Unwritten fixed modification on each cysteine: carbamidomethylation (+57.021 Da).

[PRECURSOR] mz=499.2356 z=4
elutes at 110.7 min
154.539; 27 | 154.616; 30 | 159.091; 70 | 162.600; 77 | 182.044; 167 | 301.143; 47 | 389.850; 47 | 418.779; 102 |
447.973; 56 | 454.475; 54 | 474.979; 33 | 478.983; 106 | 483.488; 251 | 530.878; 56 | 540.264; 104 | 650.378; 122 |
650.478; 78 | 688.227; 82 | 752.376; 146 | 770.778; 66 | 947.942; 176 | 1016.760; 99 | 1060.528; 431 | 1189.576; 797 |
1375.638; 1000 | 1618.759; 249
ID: DM(ox)IDKWEDRWEWLR
Match probability: 90%
Chemical formula: C90H128N24O26S; Intensity explained: 63%; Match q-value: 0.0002; Measured neutral mass: 1992.913 Da; Order taken from the database: D1-I3, D8-R14
Assignments: 159.09 immonium W, 540.26 y11^3, 752.38 y10^2, 1060.53 y7, 1189.58 y8, 1375.64 y9, 1618.76 y11

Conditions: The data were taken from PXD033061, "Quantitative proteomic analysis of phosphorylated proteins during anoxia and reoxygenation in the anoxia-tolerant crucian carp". Sample: Carassius carassius. Proteins were digested with trypsin. Run on Q Exactive.